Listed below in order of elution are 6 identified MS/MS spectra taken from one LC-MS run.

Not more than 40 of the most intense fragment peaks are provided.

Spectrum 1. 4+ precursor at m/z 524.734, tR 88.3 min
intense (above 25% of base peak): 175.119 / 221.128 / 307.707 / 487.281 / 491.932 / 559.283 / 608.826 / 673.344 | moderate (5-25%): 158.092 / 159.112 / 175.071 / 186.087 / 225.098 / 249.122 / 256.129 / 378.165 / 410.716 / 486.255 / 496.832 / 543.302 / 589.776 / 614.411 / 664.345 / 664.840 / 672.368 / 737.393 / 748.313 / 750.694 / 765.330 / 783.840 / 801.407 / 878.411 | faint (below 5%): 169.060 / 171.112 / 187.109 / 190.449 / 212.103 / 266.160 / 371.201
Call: SSVANAADSDHYIC(cam)SFSHK [90%]
Monoisotopic mass: 2094.9065 Da
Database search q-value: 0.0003
Stretches of unproven order: V3-A6, D8-D10, H11-Y12, C14-F16, S17-K19
What each peak is:
  748.313 y(12)++
  783.840 y(13)++
  256.129 b(3)-H2O+
  175.071 b(2)+
  765.330 y(6)+
  878.411 y(7)+
  589.776 y(9)++
  371.201 y(3)+
  266.160 y(2)-H2O+

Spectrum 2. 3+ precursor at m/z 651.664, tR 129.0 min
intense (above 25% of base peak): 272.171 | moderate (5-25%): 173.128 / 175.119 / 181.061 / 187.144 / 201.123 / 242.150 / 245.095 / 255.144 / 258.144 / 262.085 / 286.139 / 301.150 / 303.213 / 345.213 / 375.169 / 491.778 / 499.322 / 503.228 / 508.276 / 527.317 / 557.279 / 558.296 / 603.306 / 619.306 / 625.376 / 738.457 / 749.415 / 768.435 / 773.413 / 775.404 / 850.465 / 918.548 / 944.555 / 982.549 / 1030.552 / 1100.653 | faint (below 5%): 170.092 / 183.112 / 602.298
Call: NM(ox)IQVDLNGTTLQYPTK isolated at M+1 [90%]
Monoisotopic mass: 1950.9721 Da
Stretches of unproven order: N1-M2, D6-T10, L12-Q13, P15-K17
What each peak is:
  262.085 b(2)+
  345.213 y(3)+
  508.276 y(4)+
  375.169 b(3)+
  850.465 y(7)+
  749.415 y(6)+
  603.306 b(5)+ isotope
  503.228 b(4)+
  619.306 y(5)-NH3+
  602.298 b(5)+

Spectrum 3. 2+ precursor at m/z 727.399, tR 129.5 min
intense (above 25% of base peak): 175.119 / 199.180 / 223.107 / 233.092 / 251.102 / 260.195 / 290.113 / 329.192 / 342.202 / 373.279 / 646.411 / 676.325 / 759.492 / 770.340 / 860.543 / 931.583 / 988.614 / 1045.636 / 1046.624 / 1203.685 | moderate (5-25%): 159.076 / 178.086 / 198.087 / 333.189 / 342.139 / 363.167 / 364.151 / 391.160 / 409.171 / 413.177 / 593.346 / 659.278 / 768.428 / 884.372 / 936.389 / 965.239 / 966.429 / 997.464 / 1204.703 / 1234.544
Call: YSGTGGATLSSVLLK [99%]
Monoisotopic mass: 1452.7824 Da
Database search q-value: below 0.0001
Stretches of unproven order: Y1-S2, G3-T4, S10-V12, L14-K15
What each peak is:
  223.107 a(2)+
  860.543 y(8)+
  1045.636 y(11)+
  646.411 y(6)+
  251.102 b(2)+
  988.614 y(10)+
  290.113 b(3)-H2O+
  260.195 y(2)+
  1203.685 y(13)+
  759.492 y(7)+
  931.583 y(9)+
  233.092 b(2)-H2O+
  373.279 y(3)+
  159.076 internal GT
  593.346 y(13)-H2O++
  409.171 b(4)+
  391.160 b(4)-H2O+

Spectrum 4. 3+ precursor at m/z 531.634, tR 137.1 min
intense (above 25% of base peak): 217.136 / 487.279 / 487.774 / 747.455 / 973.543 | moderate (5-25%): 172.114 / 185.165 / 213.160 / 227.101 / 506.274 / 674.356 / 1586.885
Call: MLVLYPEIKPYAR [90%]
Monoisotopic mass: 1591.8796 Da
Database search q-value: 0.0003
Stretches of unproven order: M1-Y5, P6-E7, I8-K9, P10-R13
What each peak is:
  973.543 y(8)+
  217.136 a(2)+
  747.455 y(6)+
  487.279 y(8)++
  506.274 y(4)+
  185.165 internal LV-CO
  227.101 internal PE
  213.160 internal LV

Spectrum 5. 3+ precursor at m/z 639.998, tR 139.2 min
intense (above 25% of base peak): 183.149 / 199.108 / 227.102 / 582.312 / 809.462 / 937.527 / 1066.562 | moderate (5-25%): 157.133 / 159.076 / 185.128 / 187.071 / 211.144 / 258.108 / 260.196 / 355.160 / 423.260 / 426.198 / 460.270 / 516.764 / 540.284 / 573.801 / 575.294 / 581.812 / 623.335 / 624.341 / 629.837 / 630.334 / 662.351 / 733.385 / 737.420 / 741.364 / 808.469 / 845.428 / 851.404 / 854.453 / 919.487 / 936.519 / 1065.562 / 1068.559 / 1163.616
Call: GEAFKPLNEAQAMAALEK [90%]
Monoisotopic mass: 1916.9666 Da
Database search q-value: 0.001
Stretches of unproven order: G1-E2, F4-P6, L7-Q11, M13-A14, A15-K18
What each peak is:
  187.071 b(2)+
  733.385 y(7)+
  159.076 a(2)+
  258.108 b(3)+
  630.334 b(6)+
  460.270 y(4)+
  662.351 y(6)+

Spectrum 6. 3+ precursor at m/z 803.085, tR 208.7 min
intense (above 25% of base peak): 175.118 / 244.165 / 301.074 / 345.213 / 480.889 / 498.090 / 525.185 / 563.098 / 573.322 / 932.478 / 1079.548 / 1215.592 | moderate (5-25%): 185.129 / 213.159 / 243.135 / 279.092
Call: FTLEQALEFIADDELVEVTPK [90%]
Monoisotopic mass: 2406.2206 Da
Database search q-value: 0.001
Stretches of unproven order: F1-E8, A11-V16, E17-V18, P20-K21
What each peak is:
  244.165 y(2)+
  1079.548 b(9)+
  1215.592 y(11)+
  345.213 y(3)+
  573.322 y(5)+
  932.478 b(8)+
  243.135 internal LE
  185.129 internal AL
  213.159 internal LV

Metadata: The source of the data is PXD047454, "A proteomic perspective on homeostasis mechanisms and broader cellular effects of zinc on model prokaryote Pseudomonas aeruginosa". The sample originates from Pseudomonas aeruginosa PAO1. The sample: material: cells; medium: M9 minimal medium; time: 16 h (mid-log phase). Peptides were generated by digestion with trypsin. Acquired on Q Exactive.